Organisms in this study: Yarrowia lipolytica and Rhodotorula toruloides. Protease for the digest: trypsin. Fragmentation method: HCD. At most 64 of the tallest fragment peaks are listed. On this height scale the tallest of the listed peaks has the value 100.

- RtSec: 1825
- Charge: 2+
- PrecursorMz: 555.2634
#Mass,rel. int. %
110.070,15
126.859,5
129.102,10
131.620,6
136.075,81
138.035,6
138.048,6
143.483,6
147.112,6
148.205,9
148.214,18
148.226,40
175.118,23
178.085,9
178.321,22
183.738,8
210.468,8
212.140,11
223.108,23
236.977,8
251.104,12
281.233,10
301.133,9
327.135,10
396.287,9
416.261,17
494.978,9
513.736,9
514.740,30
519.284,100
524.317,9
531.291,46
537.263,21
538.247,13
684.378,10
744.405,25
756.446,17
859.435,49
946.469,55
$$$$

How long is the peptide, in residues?
A total of 9 residues.

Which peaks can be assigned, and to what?
- 175.118: y1 +R
- 416.261: y3 +LQ
- 531.291: y4 +D
- 744.405: y6 +NV
- 859.435: y7 +D
- 946.469: y8 +S
- 251.104: b2 +YS
- 223.108: a2
- 136.075: immonium Y

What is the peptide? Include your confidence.
YSDNVDLQR [very high, 99%]

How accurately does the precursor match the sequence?
The calculated m/z comes out at 555.2647, for an error of -2.4 ppm.

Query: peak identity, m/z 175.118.
The ion at m/z 175.118 is y1, corresponding to the last residue (R), charge 1+.